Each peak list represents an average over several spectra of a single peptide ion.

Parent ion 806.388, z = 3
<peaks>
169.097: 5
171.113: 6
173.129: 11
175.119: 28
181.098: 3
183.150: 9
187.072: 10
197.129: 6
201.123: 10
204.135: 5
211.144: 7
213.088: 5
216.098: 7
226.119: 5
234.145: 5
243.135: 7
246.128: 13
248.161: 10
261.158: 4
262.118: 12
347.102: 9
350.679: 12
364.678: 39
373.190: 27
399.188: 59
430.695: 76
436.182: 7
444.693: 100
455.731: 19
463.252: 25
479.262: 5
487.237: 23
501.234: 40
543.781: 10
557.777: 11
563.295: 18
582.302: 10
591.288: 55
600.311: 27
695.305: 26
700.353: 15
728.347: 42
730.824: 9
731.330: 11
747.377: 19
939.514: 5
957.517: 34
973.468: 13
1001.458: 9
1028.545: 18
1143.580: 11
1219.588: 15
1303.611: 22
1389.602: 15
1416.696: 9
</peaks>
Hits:
1. RDGVYHC(+57.02)LIC(+57.02)DAPLFHSQTK, 0.99
Modifications: carbamidomethylation on C7 and carbamidomethylation on C10 | Elemental formula: C105H161N31O31S2 | Calculated mass: 2416.1416 Da | Bond coverage: 12 of 19 | From protein: Peptide methionine sulfoxide reductase MsrB (msrB, P0A746) | Residues: 40-59 | Organism: Escherichia coli | Order not fixed by the main ion series: R1-Y5, P13-L14, S17-Q18, T19-K20
Ions assigned: 248.16 y2, 463.25 y4, 600.31 y5, 747.38 y6, 957.52 y8, 479.26 y8 2+, 1028.55 y9, 1143.58 y10, 1303.61 y11, 1416.70 y12, 591.29 b5, 728.35 b6, 364.68 b6 2+, 444.69 b7 2+, 1001.46 b8, 501.23 b8 2+, 557.78 b9 2+, 1389.60 b11, 695.31 b11 2+, 730.82 b12 2+, 582.30 y5-H2O, 939.51 y8-H2O, 436.18 b7-NH3 2+, 563.30 a5, 700.35 a6, 973.47 a8, 169.10 internal AP, 183.15 internal PL-CO, 187.07 internal DA, 211.14 internal PL, 216.10 internal SQ, 261.16 internal LF, 347.10 internal C(+57.02)DA, 731.33 b12 2+ M+1

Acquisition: Organism of origin: Escherichia coli. The method of fragmentation was HCD.